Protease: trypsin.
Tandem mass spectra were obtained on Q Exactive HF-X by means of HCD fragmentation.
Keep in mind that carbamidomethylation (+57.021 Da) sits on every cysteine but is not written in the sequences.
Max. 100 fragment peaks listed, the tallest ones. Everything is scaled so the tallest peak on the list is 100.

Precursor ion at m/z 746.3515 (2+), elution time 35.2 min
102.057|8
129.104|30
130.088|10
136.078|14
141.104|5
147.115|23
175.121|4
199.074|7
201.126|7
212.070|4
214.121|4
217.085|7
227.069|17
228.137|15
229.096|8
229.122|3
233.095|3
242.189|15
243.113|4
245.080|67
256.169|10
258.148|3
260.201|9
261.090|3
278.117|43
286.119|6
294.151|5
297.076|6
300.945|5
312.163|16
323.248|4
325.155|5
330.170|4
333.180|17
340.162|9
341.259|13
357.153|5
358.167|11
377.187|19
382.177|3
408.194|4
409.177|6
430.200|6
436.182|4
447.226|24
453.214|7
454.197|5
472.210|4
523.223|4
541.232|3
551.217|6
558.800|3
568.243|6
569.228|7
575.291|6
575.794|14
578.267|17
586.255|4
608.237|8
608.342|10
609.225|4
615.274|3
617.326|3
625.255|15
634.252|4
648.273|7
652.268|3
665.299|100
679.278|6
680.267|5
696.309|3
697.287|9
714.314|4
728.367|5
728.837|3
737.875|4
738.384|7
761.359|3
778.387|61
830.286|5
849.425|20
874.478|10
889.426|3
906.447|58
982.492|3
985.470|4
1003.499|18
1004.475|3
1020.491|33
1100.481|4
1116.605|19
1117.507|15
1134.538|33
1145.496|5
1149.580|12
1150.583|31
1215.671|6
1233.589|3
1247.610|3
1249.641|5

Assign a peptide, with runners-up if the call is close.
EDINNGAISMNGEK, probability 0.99

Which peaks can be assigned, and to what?
a1 102.057 | y1-H2O 129.104 | y1-NH3 130.088 | y1 147.115 | int. IS 201.126 | a2 217.085 | b2-H2O 227.069 | int. IN 228.137 | int. NN 229.096 | int. DI 229.122 | int. NGA 243.113 | b2 245.080 | y2-H2O 258.148 | int. NNG 286.119 | a3 330.170 | y3 333.180 | b3 358.167 | y4-NH3 430.200 | y4 447.226 | b4-H2O 454.197 | b4 472.210 | b5-H2O 568.243 | b5-NH3 569.228 | y5 578.267 | b5 586.255 | y6-NH3 648.273 | y6 665.299 | b7-H2O 696.309 | b7-NH3 697.287 | b7 714.314 | y7-NH3 761.359 | y7 778.387 | y8 849.425 | y9-NH3 889.426 | y9 906.447 | y10 1020.491 | y11-NH3 1117.507 | y11 1134.538
Probable second peptide in the scan: YNVLEKENNELK (2+, m/z 746.89): y2 260.201 | b2 278.117 | b3 377.187 | y7 874.478 | y9 1116.605 | y10 1215.671 | b10 1233.589